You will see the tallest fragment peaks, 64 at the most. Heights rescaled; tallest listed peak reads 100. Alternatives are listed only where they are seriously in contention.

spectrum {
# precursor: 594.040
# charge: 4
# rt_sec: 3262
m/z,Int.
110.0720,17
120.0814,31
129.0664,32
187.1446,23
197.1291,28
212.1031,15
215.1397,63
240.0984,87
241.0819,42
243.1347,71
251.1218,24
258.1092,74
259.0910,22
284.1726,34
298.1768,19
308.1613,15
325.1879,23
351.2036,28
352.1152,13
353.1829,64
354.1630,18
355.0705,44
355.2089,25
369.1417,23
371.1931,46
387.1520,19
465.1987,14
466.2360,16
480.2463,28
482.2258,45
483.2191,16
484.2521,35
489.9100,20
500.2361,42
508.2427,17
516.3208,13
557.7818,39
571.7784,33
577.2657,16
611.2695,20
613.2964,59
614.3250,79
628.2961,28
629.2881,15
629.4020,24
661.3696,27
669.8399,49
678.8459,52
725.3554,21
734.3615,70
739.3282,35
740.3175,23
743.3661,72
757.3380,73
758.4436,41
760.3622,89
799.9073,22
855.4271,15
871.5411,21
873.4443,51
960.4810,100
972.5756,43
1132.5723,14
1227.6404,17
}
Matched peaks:
mz,ion
284.1726,y2
355.2089,y3
484.2521,y4
613.2964,y5
760.3622,y6
873.4443,y7
960.4810,y8
1132.5723,y10
258.1092,b2
371.1931,b3
500.2361,b4
628.2961,b5
757.3380,b6
557.7818,y10-H2O++
1227.6404,y11-H2O
614.3250,y11-H2O++
678.8459,y12-H2O++
743.3661,y13-H2O++
799.9073,y14-H2O++
240.0984,b2-H2O
241.0819,b2-NH3
353.1829,b3-H2O
354.1630,b3-NH3
482.2258,b4-H2O
611.2695,b5-NH3
739.3282,b6-H2O
740.3175,b6-NH3
187.1446,int LT-CO
197.1291,int LT-H2O
215.1397,int LT
243.1347,int LE
259.0910,int EE
369.1417,int EQE-H2O
387.1520,int EQE
110.0720,imm. H
120.0814,imm. F
Peptide matches:
- EQLEQELEELTASLFEEAHK	99%
Modifications: none
Chemical formula: C103H161N25O39
Calculated mass: 2372.1384 Da
Bond coverage: 13 of 19
Protein: Guanine nucleotide exchange factor for Rab-3A (RAB3IL1, Q8TBN0)
Location: 105-124
Species: Homo sapiens
Observed mass: 2372.131 Da

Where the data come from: Sample: Homo sapiens. The sample was digested using trypsin. Fragmentation method: HCD.